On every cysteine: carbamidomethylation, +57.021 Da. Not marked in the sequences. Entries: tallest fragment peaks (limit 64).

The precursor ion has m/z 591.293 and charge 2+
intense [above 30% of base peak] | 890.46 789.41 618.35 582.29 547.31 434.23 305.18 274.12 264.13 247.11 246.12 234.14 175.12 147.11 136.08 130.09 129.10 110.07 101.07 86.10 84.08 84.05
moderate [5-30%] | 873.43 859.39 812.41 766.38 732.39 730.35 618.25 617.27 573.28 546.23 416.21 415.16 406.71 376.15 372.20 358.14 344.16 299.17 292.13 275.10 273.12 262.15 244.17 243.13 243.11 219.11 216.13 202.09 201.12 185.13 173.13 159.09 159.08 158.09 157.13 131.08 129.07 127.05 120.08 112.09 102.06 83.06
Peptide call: QYTGNALEASK
Confidence: confident, 99%
Share of listed intensity explained: 72%
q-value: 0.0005
Precursor neutral mass: 1180.571 Da
Ions assigned:
- 84.05: immonium E-H2O
- 84.08: immonium K-NH3
- 86.10: immonium L/I
- 101.07: a1
- 102.06: immonium E
- 129.10: y1-H2O
- 130.09: y1-NH3
- 131.08: internal TG-CO
- 136.08: immonium Y
- 147.11: y1
- 157.13: internal AL-CO
- 159.08: internal TG
- 185.13: internal AL
- 216.13: y2-H2O
- 234.14: y2
- 243.11: internal GNA
- 243.13: internal LE
- 264.13: a2
- 273.12: internal TGN
- 274.12: b2-H2O
- 275.10: b2-NH3
- 292.13: b2
- 299.17: internal NAL
- 305.18: y3
- 344.16: internal TGNA
- 376.15: b3-NH3
- 416.21: y4-H2O
- 434.23: y4
- 546.23: b5-H2O
- 547.31: y5
- 582.29: precursor-H2O++
- 617.27: b6-H2O
- 618.25: b6-NH3
- 618.35: y6
- 730.35: b7-H2O
- 732.39: y7
- 789.41: y8
- 859.39: b8-H2O
- 873.43: y9-NH3
- 890.46: y9

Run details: Digestion of the proteins employed trypsin. The experiment used HCD for fragmentation.